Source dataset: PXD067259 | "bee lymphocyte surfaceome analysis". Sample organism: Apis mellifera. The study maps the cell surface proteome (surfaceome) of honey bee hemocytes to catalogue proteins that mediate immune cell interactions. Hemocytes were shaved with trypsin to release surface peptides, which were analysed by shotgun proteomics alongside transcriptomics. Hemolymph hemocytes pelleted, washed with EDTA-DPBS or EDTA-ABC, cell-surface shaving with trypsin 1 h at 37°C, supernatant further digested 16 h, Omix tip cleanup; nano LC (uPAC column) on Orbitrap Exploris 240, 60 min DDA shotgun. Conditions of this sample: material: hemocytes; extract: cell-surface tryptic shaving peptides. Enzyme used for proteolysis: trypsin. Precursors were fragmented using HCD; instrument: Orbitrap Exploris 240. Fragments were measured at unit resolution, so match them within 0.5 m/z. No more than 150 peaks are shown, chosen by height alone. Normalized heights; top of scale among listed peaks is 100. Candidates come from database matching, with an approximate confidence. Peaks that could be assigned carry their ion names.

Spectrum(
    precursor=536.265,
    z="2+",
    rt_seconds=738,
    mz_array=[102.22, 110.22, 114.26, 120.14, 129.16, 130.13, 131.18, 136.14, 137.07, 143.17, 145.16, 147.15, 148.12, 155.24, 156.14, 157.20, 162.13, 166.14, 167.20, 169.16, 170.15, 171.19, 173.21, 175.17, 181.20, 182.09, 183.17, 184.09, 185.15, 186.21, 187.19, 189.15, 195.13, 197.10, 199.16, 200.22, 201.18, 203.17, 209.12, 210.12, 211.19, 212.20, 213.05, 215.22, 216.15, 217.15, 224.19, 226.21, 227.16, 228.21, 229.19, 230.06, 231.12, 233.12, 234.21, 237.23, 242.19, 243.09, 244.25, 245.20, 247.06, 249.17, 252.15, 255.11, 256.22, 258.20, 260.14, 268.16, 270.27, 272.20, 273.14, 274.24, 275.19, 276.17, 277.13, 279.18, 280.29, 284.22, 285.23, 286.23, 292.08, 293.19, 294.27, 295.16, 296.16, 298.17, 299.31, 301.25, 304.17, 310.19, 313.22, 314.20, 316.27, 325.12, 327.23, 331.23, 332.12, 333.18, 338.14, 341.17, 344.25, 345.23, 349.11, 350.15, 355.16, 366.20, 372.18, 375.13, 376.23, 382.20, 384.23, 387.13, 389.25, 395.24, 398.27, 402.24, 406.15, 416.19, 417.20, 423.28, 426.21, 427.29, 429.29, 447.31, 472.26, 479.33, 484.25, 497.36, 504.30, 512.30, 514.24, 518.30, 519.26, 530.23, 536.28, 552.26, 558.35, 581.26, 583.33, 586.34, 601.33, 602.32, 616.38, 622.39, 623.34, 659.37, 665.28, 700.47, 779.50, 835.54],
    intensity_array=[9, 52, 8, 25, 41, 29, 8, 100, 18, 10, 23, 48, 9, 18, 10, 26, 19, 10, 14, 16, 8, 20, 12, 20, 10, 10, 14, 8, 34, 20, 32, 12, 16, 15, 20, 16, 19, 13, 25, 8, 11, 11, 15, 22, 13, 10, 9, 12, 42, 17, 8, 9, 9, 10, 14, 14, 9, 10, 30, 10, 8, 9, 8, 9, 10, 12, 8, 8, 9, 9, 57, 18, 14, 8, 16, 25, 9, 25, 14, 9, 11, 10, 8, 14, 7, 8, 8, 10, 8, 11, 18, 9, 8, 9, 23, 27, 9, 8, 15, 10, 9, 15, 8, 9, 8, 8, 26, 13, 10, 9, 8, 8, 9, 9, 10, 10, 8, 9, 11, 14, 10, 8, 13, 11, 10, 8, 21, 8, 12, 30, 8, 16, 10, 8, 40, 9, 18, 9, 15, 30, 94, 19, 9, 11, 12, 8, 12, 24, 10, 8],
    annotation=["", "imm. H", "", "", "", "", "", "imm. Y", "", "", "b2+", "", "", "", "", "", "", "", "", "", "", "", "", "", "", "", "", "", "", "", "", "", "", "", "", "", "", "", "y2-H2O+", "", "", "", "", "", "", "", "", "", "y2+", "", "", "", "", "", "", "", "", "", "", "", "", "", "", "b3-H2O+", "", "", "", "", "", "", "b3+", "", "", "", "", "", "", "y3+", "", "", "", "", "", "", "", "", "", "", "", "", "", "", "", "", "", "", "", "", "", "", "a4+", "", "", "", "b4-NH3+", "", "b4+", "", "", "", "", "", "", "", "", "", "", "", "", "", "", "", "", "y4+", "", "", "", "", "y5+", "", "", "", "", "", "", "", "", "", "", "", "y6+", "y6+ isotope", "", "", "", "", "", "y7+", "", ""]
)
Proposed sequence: SGQVVPGYGHA - confident
Elemental formula: C47H70N14O15 | Calculated monoisotopic mass: 1070.5145 Da | Explained intensity: 23% | Backbone bonds with an ion: 8 of 10 | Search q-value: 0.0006 | Source protein: Citrate synthase (410059, A0A7M7R5Z7) | Location: 337-347 | Taxon: Apis mellifera | Neutral mass: 1070.515 Da | Order taken from the database: S1-G2, H10-A11